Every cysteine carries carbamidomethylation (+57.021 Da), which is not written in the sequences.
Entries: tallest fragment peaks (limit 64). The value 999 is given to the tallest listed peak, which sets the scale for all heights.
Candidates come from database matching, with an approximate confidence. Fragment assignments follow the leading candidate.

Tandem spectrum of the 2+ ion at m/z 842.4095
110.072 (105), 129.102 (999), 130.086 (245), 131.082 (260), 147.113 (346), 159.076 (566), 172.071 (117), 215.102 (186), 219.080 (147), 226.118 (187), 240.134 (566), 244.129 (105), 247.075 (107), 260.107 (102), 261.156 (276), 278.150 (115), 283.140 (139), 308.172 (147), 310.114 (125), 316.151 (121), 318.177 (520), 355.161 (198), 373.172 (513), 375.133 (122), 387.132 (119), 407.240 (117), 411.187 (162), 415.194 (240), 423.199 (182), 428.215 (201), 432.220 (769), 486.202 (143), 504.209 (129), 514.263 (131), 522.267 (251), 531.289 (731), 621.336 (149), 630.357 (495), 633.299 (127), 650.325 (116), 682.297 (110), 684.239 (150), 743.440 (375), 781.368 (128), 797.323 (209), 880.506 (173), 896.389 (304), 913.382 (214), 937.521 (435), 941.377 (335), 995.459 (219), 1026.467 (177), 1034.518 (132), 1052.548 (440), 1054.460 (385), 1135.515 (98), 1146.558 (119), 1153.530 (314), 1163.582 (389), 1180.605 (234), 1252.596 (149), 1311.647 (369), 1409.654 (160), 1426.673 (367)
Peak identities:
m/z 147.113: y1
m/z 261.156: y2
m/z 318.177: y3
m/z 432.220: y4
m/z 531.289: y5
m/z 630.357: y6
m/z 743.440: y7
m/z 880.506: y8
m/z 937.521: y9
m/z 1052.548: y10
m/z 1180.605: y11
m/z 1311.647: y12
m/z 1426.673: y13
m/z 159.076: b2
m/z 373.172: b4
m/z 504.209: b5
m/z 941.377: b9
m/z 1054.460: b10
m/z 1153.530: b11
m/z 1252.596: b12
m/z 129.102: y1-H2O
m/z 130.086: y1-NH3
m/z 244.129: y2-NH3
m/z 415.194: y4-NH3
m/z 514.263: y5-NH3
m/z 1163.582: y11-NH3
m/z 1409.654: y13-NH3
m/z 240.134: b3-H2O
m/z 355.161: b4-H2O
m/z 486.202: b5-H2O
m/z 1135.515: b11-H2O
m/z 131.082: a2
m/z 913.382: a9
m/z 1026.467: a10
m/z 172.071: int(NG)
m/z 215.102: int(VD)
m/z 219.080: int(DM-CO)
m/z 247.075: int(DM)
m/z 260.107: int(MQ)
m/z 308.172: int(GHL)
m/z 310.114: int(DGH)
m/z 316.151: int(TVD)
m/z 375.133: int(DMQ)
m/z 407.240: int(GHLV)
m/z 423.199: int(DGHL)
m/z 110.072: immonium H
Possible identities: {"GTVDMQDGHLVVNGNK": "99%"}
Calculated monoisotopic mass: 1682.8046 Da
Mass error: -0.1 ppm
Matched intensity: 82%
Backbone bonds with an ion: 14 of 15
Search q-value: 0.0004
Protein match: Glyceraldehyde-3-phosphate dehydrogenase (GAPDH, M4Q0P2)
Position in protein: 55-70
Precursor neutral mass: 1682.804 Da
Order taken from the database: G1-T2

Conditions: Species in the dataset: Spodoptera frugiperda and Trichoplusia ni. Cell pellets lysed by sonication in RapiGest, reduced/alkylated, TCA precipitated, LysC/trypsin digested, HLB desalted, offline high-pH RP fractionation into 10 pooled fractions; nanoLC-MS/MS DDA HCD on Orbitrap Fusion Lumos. Digestion protease: trypsin. Peaks come from MaxQuant's processed lists, in which most multiply charged fragments are given as 1+.